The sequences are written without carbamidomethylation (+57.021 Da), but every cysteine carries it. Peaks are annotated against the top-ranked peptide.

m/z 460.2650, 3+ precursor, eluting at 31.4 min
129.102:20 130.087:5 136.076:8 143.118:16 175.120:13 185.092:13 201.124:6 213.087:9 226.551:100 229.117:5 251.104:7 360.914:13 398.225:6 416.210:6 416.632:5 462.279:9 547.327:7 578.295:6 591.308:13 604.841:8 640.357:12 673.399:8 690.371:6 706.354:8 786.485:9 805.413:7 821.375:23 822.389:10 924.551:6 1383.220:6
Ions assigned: [(673.40, "y5"), (786.49, "y6"), (462.28, "y7^2+"), (547.33, "y9^2+"), (604.84, "y10^2+"), (640.36, "y11^2+"), (129.10, "y1-H2O"), (130.09, "y1-NH3"), (143.12, "a2")]
Putative peptide: VADGLHLLEQRK (99%)
Modified residues: none
Theoretical neutral mass: 1377.7728 Da
Error: +0.2 ppm
Explained intensity: 26%
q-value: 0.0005
Protein match: NAD-binding protein (FOMPIDRAFT_159638, S8FUZ9)
Position in protein: 306-317
Measured neutral mass: 1377.773 Da
Order not shown by the fragments: G4-L5, L8-K12

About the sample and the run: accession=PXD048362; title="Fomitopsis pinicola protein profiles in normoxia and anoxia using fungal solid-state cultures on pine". The sample was prepared from Fomitopsis pinicola. Proteolysis was carried out with trypsin. Instrument for these spectra: Orbitrap Exploris 480.